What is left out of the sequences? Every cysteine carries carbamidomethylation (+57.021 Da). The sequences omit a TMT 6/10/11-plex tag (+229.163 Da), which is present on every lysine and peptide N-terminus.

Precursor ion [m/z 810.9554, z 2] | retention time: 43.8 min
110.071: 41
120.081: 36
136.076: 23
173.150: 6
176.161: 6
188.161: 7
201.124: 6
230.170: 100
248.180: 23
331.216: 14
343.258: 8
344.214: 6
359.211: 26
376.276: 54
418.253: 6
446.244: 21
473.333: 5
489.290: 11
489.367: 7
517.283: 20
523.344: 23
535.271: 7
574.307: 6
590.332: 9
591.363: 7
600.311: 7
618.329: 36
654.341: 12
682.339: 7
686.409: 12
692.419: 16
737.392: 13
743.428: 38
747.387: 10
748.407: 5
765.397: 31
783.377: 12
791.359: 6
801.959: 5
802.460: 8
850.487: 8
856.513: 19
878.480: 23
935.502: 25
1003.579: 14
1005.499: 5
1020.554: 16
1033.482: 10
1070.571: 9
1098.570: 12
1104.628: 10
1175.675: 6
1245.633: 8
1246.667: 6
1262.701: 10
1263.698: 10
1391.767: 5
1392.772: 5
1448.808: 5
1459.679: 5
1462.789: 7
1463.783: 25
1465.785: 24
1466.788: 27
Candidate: ESATFLGYFK, confident, 99%
Modifications: only the fixed ones
Molecular formula: C72[13C]8H119N13[15N]2O20
Precursor mass error: -0.1 ppm
Intensity explained: 63%
Cleavages seen: 9 of 9
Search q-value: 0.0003
Observed mass: 1619.896 Da
Order not fixed by the main ion series: none
Fragment matches:
110.071: 41 <?>
120.081: 36 <imm(F)>
136.076: 23 <imm(Y)>
173.150: 6 <?>
176.161: 6 <?>
188.161: 7 <?>
201.124: 6 <?>
230.170: 100 <intact tag>
248.180: 23 <?>
331.216: 14 <a(1)>
343.258: 8 <?>
344.214: 6 <?>
359.211: 26 <b(1)>
376.276: 54 <y(1)>
418.253: 6 <a(2)>
446.244: 21 <b(2)>
473.333: 5 <?>
489.290: 11 <a(3)>
489.367: 7 <?>
517.283: 20 <b(3)>
523.344: 23 <y(2)>
535.271: 7 <?>
574.307: 6 <?>
590.332: 9 <a(4)>
591.363: 7 <?>
600.311: 7 <?>
618.329: 36 <b(4)>
654.341: 12 <?>
682.339: 7 <?>
686.409: 12 <y(3)>
692.419: 16 <?>
737.392: 13 <?>
743.428: 38 <y(4)>
747.387: 10 <b(5)-18>
748.407: 5 <?>
765.397: 31 <b(5)>
783.377: 12 <?>
791.359: 6 <?>
801.959: 5 <?>
802.460: 8 <?>
850.487: 8 <a(6)>
856.513: 19 <y(5)>
878.480: 23 <b(6)>
935.502: 25 <b(7)>
1003.579: 14 <y(6)>
1005.499: 5 <?>
1020.554: 16 <?>
1033.482: 10 <?>
1070.571: 9 <a(8)>
1098.570: 12 <b(8)>
1104.628: 10 <y(7)>
1175.675: 6 <y(8)>
1245.633: 8 <b(9)>
1246.667: 6 <?>
1262.701: 10 <y(9)>
1263.698: 10 <y(9) iso1>
1391.767: 5 <?>
1392.772: 5 <?>
1448.808: 5 <?>
1459.679: 5 <?>
1462.789: 7 <?>
1463.783: 25 <?>
1465.785: 24 <?>
1466.788: 27 <?>

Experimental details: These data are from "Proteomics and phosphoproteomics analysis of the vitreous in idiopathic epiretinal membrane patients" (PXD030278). Source organism: Homo sapiens. The sample: material: vitreous humor. For digestion, trypsin was used. How were the spectra acquired? On Orbitrap Exploris 480, using HCD.